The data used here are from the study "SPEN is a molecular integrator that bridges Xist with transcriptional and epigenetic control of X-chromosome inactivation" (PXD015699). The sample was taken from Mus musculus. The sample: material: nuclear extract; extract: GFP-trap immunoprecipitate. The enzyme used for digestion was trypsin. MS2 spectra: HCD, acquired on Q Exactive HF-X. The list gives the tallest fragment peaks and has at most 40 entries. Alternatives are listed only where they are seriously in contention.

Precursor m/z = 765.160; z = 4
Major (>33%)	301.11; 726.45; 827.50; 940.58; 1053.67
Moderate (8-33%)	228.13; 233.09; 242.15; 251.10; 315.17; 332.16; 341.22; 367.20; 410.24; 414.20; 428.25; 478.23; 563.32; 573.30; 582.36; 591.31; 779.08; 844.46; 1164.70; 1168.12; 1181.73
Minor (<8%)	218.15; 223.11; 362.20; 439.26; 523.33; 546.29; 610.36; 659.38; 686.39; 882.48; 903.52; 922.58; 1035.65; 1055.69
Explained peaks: 362.20 = y3+ +SQK; 903.52 = y8+; 1168.12 = y22++; 779.08 = y22+++; 844.46 = y24+++ +PV; 301.11 = b3+ +DGQ; 414.20 = b4+ +I
Best candidate: DGQILPVPNVVVRDVACGANHTLVLDSQK (uncertain)
Likely also present: YSVQLLTPANLLAK [z=2] - 218.15 = y2+; 251.10 = b2+; 478.23 = b4+; 591.31 = b5+; 726.45 = y7+; 827.50 = y8+; 940.58 = y9+; 1053.67 = y10+; 1181.73 = y11+